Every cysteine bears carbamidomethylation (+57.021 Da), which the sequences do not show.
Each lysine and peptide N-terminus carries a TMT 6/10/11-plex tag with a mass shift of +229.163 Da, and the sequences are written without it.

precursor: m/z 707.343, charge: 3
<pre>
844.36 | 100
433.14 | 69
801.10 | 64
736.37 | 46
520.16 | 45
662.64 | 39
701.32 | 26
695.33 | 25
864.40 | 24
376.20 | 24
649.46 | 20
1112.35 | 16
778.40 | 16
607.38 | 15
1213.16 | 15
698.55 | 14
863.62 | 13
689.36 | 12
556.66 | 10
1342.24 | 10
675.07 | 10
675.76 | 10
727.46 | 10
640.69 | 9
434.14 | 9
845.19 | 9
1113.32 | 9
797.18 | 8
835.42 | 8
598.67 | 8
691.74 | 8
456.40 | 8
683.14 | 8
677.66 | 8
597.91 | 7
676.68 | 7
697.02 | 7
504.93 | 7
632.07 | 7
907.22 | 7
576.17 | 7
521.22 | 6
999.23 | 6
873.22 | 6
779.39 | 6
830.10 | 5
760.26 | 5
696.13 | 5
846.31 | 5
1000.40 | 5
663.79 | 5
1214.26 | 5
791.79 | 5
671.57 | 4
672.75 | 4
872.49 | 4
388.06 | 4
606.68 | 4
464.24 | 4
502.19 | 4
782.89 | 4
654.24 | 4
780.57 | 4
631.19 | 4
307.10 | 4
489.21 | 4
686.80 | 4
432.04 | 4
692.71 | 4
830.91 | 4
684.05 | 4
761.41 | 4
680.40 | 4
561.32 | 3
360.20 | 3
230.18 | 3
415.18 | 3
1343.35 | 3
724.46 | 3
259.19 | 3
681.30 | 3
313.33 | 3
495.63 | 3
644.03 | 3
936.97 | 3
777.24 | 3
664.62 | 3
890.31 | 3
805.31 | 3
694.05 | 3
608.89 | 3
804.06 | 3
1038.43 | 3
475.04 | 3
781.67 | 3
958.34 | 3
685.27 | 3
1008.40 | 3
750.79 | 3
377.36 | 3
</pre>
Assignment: AYSDMSDLTEEESGK - 0.99
PTMs: only the fixed ones | Chemical formula: C83[13C]8H144N18[15N]2O35S | Calculated monoisotopic mass: 2119.0033 Da | Bonds covered: 10 of 14 | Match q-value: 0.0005 | Source protein: Regulator of microtubule dynamics protein 3 (Rmdn3, Q3UJU9) | Taxon: Mus musculus | Neutral mass: 2119.007 Da | Stretches of unproven order: A1-Y2, S3-M5, S6-D7
Fragment ions:
ion	m/z
y1 +K	376.20
y2 +G	433.14
y3 +S	520.16
y4 +E	649.46
y5 +E	778.40
y6 +E	907.22
y7 +T	1008.40
y8 2+ +L	561.32
b2 +AY	464.24
b5 +SDM	797.18
b7 +SD	999.23
b8 +L	1112.35
b8 2+	556.66
b9 2+ +T	607.38
b10 +E	1342.24
b11 2+ +E	736.37
b12 2+ +E	801.10
b13 2+ +S	844.36
y2-H2O	415.18
y3-H2O	502.19
y4-H2O	631.19
y5-H2O	760.26
b13-H2O 2+	835.42
y10 2+ or b10-H2O 2+	662.64
b11-H2O 2+ or y11 2+	727.46
precursor-H2O 3+	701.32
y1 iso1	377.36
y2 iso1	434.14
y3 iso1	521.22
y5 iso1	779.39
b7 iso1	1000.40
b8 iso1	1113.32
b10 iso1	1343.35

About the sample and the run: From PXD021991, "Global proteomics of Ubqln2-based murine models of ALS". The study covers Homo sapiens and Mus musculus. Recorded for this sample: material: hippocampus; tmt channels: Ubqln2 knockout and wild type littermates mixed; method: TMT10-plex SPS-MS3, Orbitrap Fusion; fraction: 6. The protein sample was treated with trypsin for digestion. Fragmentation was carried out by CID. The fragment scans are low resolution (about ±0.5 m/z).